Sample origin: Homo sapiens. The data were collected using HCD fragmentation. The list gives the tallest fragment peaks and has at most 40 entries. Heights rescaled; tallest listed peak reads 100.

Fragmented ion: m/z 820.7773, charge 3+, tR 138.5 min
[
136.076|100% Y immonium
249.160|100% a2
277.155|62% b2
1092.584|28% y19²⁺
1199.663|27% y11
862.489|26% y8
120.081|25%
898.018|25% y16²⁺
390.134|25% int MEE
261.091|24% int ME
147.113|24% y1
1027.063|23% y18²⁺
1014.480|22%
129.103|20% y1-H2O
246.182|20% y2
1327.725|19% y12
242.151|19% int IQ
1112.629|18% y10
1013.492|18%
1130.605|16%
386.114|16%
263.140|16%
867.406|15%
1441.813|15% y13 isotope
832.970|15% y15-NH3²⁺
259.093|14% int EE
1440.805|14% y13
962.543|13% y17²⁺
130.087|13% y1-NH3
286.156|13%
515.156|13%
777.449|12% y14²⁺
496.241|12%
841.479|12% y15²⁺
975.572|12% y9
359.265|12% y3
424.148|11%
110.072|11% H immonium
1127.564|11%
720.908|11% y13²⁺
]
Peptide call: LYMEEIQLLQSHISETSVIVK
Conf.: confident
Other contenders: none
PTMs: none
Calculated mass: 2459.2982 Da
Mass error: +4.8 ppm
Backbone bonds with an ion: 15 of 20
Source protein: Keratin, type II cuticular Hb4 (KRT84, Q9NSB2)
Species: Homo sapiens
Measured neutral mass: 2459.310 Da